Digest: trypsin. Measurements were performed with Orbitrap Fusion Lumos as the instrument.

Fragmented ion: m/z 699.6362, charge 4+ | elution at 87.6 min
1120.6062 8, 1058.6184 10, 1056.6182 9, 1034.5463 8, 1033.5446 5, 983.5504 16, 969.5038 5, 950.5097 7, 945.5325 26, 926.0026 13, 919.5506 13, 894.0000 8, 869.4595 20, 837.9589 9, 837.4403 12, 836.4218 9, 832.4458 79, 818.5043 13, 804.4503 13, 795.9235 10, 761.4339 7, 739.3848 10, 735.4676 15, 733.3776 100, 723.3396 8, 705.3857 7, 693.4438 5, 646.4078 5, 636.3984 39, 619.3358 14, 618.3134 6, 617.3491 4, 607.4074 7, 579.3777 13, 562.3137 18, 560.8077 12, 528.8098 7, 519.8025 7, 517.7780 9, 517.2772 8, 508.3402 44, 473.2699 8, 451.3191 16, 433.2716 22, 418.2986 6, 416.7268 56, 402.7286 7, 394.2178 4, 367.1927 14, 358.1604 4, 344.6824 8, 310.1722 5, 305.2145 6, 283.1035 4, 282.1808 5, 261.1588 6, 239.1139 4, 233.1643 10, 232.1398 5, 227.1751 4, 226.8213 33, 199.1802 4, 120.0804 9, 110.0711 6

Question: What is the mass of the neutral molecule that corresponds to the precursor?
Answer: 2794.516 Da. Working: subtract the proton mass 1.00728 from the m/z, then multiply by 4.

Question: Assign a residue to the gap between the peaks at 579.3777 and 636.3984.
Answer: The match is glycine (G): gap 57.0207, residue mass 57.0215.

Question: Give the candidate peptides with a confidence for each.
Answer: (+304.21)-QEGNVILFIDELHTM(+15.99)VGAGK(+304.21) (confidence 0.99)

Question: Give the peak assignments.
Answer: 110.0711 Imm-H, 120.0804 Imm-F, 199.1802 int IL-CO, 227.1751 int IL, 233.1643 int LF-CO, 239.1139 int HT, 261.1588 int LF, 305.2145 cleaved tag, 358.1604 int IDE, 433.2716 b1, 451.3191 y1, 508.3402 y2, 528.8098 y8-CH4SO++, 560.8077 y8++, 562.3137 b2, 579.3777 y3, 617.3491 y9++, 619.3358 b3, 636.3984 y4, 705.3857 a4, 733.3776 b4, 735.4676 y5, 739.3848 y11++, 795.9235 y12++, 804.4503 a5, 818.5043 y6-CH4SO, 832.4458 b5, 869.4595 y13++, 894.0000 y14-CH4SO++, 919.5506 y7-CH4SO, 926.0026 y14++, 945.5325 b6, 983.5504 y7, 1058.6184 b7, 1120.6062 y8